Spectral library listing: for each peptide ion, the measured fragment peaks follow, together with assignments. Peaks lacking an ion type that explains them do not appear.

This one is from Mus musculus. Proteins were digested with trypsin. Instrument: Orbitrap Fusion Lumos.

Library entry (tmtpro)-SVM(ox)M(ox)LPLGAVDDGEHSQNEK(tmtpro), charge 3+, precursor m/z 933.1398
110.071 ... 38% "immonium H"
305.215 ... 88% "tag ion"
392.247 ... 37% "b1"
451.321 ... 84% "y1"
463.322 ... 27% "a2"
491.315 ... 24% "b2"
616.814 ... 35% "y8++"
638.351 ... 29% "b3"
694.404 ... 37% "y3"
721.389 ... 53% "b4-CH4SO"
785.388 ... 35% "b4"
822.471 ... 20% "y4"
834.472 ... 53% "b5-CH4SO"
870.479 ... 21% "a5"
898.470 ... 40% "b5"
909.496 ... 100% "y5"
1044.612 ... 29% "b7-CH4SO"
1046.553 ... 94% "y6"
Reliability: very strong

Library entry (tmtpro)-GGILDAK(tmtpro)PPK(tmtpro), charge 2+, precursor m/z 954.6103
305.215 ... 29% "tag ion"
451.322 ... 21% "y1"
532.342 ... 19% "b3"
548.374 ... 100% "y2"
617.433 ... 6% "a4"
645.427 ... 19% "b4"
1263.794 ... 5% "b7"
1360.843 ... 9% "b8"
Reliability: strong
Runners-up: (tmtpro)-GGILDK(tmtpro)APPK(tmtpro) - very weak

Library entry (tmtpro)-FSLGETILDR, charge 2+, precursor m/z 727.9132
120.081 ... 11% "immonium F"
175.120 ... 100% "y1"
273.119 ... 7% "y2-NH3"
305.214 ... 34% "tag ion"
386.204 ... 14% "y3-NH3"
452.284 ... 17% "b1"
539.314 ... 12% "b2"
617.363 ... 19% "y5"
652.400 ... 18% "b3"
718.905 ... 10% "p-H2O++"
803.428 ... 11% "y7"
838.461 ... 13% "b5"
916.513 ... 12% "y8"
939.514 ... 21% "b6"
1003.542 ... 22% "y9"
1052.599 ... 9% "b7"
Reliability: very strong

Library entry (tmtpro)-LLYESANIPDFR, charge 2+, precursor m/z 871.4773
120.081 ... 4% "immonium F"
136.076 ... 2% "immonium Y"
158.092 ... 3% "y1-NH3"
175.119 ... 15% "y1"
213.087 ... 3% "internal PD"
305.161 ... 6% "y2-NH3"
305.214 ... 14% "tag ion"
322.187 ... 100% "y2"
360.155 ... 4% "internal PDF"
390.303 ... 10% "a1"
418.298 ... 24% "b1"
517.239 ... 13% "y4-NH3"
531.382 ... 14% "b2"
534.266 ... 11% "y4"
694.446 ... 7% "b3"
823.487 ... 9% "b4"
832.431 ... 5% "y7"
910.517 ... 4% "b5"
919.461 ... 12% "y8"
963.546 ... 3% "b6-H2O"
981.560 ... 4% "b6"
1048.506 ... 7% "y9"
1067.602 ... 3% "a7"
1095.596 ... 16% "b7"
1208.681 ... 7% "b8"
1211.562 ... 8% "y10"
1324.649 ... 13% "y11"
Reliability: very strong

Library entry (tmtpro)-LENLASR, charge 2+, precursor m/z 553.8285
112.086 ... 13% "immonium R-NH3"
158.092 ... 22% "y1-NH3"
175.118 ... 82% "y1"
245.123 ... 26% "y2-NH3"
305.213 ... 73% "tag ion"
316.160 ... 8% "y3-NH3"
357.175 ... 8% "internal ENL"
418.298 ... 26% "b1"
446.272 ... 9% "y4"
543.287 ... 14% "y5-NH3"
547.340 ... 38% "b2"
560.313 ... 40% "y5"
661.382 ... 100% "b3"
689.357 ... 23% "y6"
746.471 ... 16% "a4"
774.466 ... 38% "b4"
845.503 ... 27% "b5"
Reliability: very strong

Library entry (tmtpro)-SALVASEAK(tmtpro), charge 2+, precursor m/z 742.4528
284.196 ... 2% "internal ALV"
305.214 ... 36% "tag ion"
364.251 ... 5% "a1"
392.246 ... 46% "b1"
435.289 ... 10% "a2"
445.273 ... 8% "b2-H2O"
451.319 ... 51% "y1"
463.283 ... 57% "b2"
522.357 ... 48% "y2"
548.372 ... 20% "a3"
558.356 ... 2% "b3-H2O"
576.367 ... 100% "b3"
633.388 ... 5% "y3-H2O"
647.442 ... 11% "a4"
651.399 ... 18% "y3"
675.435 ... 89% "b4"
720.420 ... 3% "y4-H2O"
738.432 ... 46% "y4"
746.472 ... 54% "b5"
791.459 ... 4% "y5-H2O"
805.507 ... 3% "a6"
809.468 ... 60% "y5"
815.493 ... 6% "b6-H2O"
833.505 ... 20% "b6"
908.537 ... 28% "y6"
934.553 ... 5% "a7"
944.537 ... 14% "b7-H2O"
962.547 ... 32% "b7"
1005.585 ... 2% "a8"
1021.619 ... 12% "y7"
1033.583 ... 23% "b8"
1092.658 ... 12% "y8"
Reliability: very strong